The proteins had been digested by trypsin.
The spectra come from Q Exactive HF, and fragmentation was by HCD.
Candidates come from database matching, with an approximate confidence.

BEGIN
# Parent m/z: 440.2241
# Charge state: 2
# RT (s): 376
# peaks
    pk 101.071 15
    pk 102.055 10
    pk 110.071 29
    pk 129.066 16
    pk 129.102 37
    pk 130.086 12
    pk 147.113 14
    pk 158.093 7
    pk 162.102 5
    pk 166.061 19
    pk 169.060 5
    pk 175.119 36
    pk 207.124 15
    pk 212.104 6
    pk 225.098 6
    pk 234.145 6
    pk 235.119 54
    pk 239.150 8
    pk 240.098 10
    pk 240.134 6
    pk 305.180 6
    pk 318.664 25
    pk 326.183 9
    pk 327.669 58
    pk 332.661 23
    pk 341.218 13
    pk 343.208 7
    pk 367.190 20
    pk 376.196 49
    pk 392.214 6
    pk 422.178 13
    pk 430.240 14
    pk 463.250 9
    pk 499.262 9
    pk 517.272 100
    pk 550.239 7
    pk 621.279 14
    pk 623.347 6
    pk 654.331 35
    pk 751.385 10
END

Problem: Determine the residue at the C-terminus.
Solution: Arginine, written R.

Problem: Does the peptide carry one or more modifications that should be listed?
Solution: No, there is none to report.

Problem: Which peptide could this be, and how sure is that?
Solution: GAPHSSPAR (0.99)

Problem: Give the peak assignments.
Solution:
101.071	a2
110.071	immonium H
129.066	b2
158.093	y1-NH3
175.119	y1
207.124	int(PH-CO)
225.098	int(HS)
235.119	int(PH)
318.664	y6-H2O++
326.183	y3-NH3
327.669	y6++
343.208	y3
367.190	y7-H2O++
376.196	y7++
430.240	y4
499.262	y5-H2O
517.272	y5
654.331	y6
751.385	y7

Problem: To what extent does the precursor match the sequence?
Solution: The expected m/z is 440.2252, making the error -2.5 ppm.